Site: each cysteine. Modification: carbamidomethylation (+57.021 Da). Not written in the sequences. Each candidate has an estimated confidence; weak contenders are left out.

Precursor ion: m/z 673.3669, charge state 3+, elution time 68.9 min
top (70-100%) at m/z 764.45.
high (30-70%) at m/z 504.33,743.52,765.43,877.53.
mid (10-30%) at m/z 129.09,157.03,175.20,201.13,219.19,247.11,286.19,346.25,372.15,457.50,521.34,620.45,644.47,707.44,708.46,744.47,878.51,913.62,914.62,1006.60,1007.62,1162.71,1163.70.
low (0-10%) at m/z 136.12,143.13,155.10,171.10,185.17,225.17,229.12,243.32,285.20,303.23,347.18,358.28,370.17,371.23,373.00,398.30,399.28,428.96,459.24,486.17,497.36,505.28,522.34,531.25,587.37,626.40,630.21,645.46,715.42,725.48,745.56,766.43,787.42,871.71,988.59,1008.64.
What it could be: {"M(ox)VVIGAGVIGVELGSVW(diox)QR": "fairly confident, 90%"}
Formula: C89H148N24O27S; Calculated mass: 2017.0666 Da; Precursor error: +6.1 ppm; Explained intensity: 70%; Bond coverage: 16 of 18; Source protein: Dihydrolipoyl dehydrogenase, mitochondrial (DLD, P09622); Species: Homo sapiens; Measured neutral mass: 2017.079 Da
Labelled peaks:
175.20,y1+
219.19,a2+
229.12,b2-H2O+
247.11,b2+
286.19,y2-NH3+
303.23,y2+
346.25,b3+
428.96,b9++
457.50,b10++
459.24,b4+
521.34,y3+
522.34,y3+ iso1
587.37,b6+
620.45,y4+
626.40,b7-H2O+
644.47,b7+
645.46,b7+ iso1
707.44,y5+
708.46,y5+ iso1
725.48,b8-H2O+
743.52,b8+
744.47,b8+ iso1
764.45,y6+
765.43,y6+ iso1
877.53,y7+
878.51,y7+ iso1
913.62,b10+
914.62,b10+ iso1
988.59,y8-H2O+
1006.60,y8+
1007.62,y8+ iso1
1162.71,y10+
1163.70,y10+ iso1

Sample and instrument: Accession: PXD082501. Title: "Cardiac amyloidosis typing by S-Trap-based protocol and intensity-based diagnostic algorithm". Organism: Homo sapiens. Experimental condition: material: endomyocardial biopsy, amyloid-rich microdissected area; clinical group: cardiac amyloidosis; extract: S-Trap tryptic digest. Proteolysis was carried out with trypsin. The instrument was Orbitrap Fusion, and the fragmentation method was HCD. Low-resolution MS/MS; allow 0.5 m/z on fragment masses.